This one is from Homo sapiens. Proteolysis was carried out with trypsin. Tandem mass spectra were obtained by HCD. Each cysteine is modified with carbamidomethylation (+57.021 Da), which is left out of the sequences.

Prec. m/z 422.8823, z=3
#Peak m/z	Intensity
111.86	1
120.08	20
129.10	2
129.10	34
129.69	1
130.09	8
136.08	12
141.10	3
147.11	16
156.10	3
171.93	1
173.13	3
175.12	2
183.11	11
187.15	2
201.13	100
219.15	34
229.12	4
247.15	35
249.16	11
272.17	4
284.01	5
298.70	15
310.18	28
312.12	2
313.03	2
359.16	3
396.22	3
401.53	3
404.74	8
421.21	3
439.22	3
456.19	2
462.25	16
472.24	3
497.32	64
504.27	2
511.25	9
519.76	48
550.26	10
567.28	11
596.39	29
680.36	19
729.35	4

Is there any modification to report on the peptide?
No reportable modification.

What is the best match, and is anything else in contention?
1) DLDDKIQEYK (prob. 99%)

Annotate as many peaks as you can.
y1 (147.11) | y2 (310.18) | y3 (439.22) | y4 (567.28) | y5 (680.36) | y6^2 (404.74) | y7^2 (462.25) | y8^2 (519.76) | b2 (229.12) | y1-H2O (129.10) | y1-NH3 (130.09) | y3-H2O (421.21) | y4-NH3 (550.26) | y8-NH3^2 (511.25) | a2 (201.13) | DDK internal (359.16) | Y immonium (136.08)